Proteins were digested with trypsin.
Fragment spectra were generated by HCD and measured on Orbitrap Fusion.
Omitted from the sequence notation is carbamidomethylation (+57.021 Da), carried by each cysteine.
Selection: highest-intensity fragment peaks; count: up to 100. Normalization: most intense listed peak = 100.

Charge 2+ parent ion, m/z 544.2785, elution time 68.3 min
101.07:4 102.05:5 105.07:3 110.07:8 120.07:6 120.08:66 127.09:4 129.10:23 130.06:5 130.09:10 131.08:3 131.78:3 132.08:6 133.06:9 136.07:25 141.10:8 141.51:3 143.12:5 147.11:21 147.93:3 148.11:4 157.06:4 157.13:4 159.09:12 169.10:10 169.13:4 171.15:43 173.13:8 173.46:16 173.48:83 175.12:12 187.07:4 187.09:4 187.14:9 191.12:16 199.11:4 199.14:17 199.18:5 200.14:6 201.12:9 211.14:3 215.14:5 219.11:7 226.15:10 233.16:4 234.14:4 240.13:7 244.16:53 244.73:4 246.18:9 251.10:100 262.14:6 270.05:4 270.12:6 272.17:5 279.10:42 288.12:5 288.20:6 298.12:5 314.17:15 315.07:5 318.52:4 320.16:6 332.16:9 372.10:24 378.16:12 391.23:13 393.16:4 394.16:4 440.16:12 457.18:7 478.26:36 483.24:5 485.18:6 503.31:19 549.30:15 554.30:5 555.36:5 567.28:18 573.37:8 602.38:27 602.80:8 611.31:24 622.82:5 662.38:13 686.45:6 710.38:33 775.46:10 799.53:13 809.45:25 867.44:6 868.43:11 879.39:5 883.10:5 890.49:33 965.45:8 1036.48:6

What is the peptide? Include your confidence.
DYVVGYFPK
ID confidence: 99%
Competing matches: none close

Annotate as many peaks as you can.
m/z 120.08: immonium F
m/z 129.10: y1-H2O+
m/z 130.09: y1-NH3+
m/z 136.07: immonium Y
m/z 147.11: y1+
m/z 226.15: y2-H2O+
m/z 244.16: y2+
m/z 251.10: a2+
m/z 279.10: b2+
m/z 320.16: int VGY
m/z 378.16: b3+
m/z 391.23: y3+
m/z 554.30: y4+
m/z 611.31: y5+
m/z 710.38: y6+
m/z 809.45: y7+
Probable second peptide in the scan: VVDLLAPYAK/2 at m/z 544.82, with b2+ 199.14, b3+ 314.17, y4+ 478.26, y5+ 549.30, y6+ 662.38, y8+ 890.49